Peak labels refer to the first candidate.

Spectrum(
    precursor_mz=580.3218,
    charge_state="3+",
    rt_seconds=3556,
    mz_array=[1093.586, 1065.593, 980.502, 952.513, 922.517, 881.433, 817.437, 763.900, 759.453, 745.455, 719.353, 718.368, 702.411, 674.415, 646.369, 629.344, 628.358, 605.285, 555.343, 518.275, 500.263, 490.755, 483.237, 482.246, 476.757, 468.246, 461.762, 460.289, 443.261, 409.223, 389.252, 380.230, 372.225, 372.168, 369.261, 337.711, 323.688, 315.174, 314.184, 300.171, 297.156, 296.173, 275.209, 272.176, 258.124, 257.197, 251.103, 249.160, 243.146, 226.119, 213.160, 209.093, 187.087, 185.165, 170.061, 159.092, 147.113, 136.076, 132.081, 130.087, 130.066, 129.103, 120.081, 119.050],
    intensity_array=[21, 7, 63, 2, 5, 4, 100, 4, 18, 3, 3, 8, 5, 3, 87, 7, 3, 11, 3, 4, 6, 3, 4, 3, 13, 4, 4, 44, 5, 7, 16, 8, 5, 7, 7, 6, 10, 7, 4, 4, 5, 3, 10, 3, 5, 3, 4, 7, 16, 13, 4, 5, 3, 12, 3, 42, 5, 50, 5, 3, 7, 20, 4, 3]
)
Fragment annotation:
147.113,y1
275.209,y2
389.252,y3
460.289,y4
646.369,y5
323.688,y5 2+
759.453,y6
380.230,y6 2+
922.517,y7
461.762,y7 2+
763.900,y11 2+
213.160,b2
369.261,b3
555.343,b4
702.411,b5
817.437,b6
409.223,b6 2+
980.502,b7
490.755,b7 2+
1093.586,b8
129.103,y1-H2O
130.087,y1-NH3
257.197,y2-H2O
372.225,y3-NH3
443.261,y4-NH3
629.344,y5-NH3
315.174,y5-NH3 2+
482.246,b7-NH3 2+
185.165,a2
674.415,a5
952.513,a7
1065.593,a8
243.146,int NK
258.124,int WA
272.176,int LW-CO
300.171,int LW
314.184,int ANK
372.168,int WAN
500.263,int WANK
605.285,int RWFD
120.081,immonium F
136.076,immonium Y
159.092,immonium W
Peptide call: VIRWFDYLWANKK
P(correct): 0.99
Modified residues: none
Calculated mass: 1737.9355 Da
Explained intensity: 86%
Bond coverage: 11 of 12
Protein match: Cyclic nucleotide-gated channel alpha-3 (CNGA3, Q16281)
Protein positions: 437-449
Residues whose order the peaks leave open: V1-I2

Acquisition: The biological material was derived from Homo sapiens. Protease for the digest: trypsin. The experiment used HCD for fragmentation.